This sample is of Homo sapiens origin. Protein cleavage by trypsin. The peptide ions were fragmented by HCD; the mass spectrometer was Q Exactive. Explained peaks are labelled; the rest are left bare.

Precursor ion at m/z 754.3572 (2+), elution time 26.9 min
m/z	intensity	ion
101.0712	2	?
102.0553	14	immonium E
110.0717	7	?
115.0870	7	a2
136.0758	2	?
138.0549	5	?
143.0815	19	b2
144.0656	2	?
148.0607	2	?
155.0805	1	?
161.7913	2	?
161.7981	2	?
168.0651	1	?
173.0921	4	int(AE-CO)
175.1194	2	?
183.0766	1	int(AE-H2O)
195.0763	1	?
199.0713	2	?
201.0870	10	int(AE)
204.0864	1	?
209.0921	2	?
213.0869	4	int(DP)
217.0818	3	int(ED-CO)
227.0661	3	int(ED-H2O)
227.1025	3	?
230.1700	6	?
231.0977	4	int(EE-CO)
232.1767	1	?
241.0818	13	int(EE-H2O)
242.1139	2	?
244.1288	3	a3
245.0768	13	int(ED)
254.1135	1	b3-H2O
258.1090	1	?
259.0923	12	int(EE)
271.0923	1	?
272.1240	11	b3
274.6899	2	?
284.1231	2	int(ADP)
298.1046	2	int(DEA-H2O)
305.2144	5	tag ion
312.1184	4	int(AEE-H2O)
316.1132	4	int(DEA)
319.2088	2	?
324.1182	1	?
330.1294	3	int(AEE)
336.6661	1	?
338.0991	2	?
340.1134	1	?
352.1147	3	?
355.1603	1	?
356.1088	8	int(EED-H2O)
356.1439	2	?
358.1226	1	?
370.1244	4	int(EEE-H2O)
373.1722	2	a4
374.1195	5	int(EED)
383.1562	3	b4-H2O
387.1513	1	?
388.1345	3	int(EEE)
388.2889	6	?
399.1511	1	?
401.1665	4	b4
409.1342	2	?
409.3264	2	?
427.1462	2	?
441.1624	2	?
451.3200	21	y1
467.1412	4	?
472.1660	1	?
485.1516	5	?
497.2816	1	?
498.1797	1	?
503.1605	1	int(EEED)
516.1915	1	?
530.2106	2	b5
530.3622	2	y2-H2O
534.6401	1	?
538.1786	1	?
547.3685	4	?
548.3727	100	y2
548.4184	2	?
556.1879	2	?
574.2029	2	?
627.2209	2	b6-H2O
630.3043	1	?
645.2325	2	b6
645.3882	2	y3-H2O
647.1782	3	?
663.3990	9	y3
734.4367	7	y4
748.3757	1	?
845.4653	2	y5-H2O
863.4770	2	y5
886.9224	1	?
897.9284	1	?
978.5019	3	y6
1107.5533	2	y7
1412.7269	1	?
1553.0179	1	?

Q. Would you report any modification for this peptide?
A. Yes, the peptide has a TMTpro tag on K11.

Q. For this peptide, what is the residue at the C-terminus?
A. Lysine, K.

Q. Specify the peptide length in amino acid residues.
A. 11 residues long.

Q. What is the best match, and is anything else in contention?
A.
- AAEEEDEADPK(tmtpro)	0.99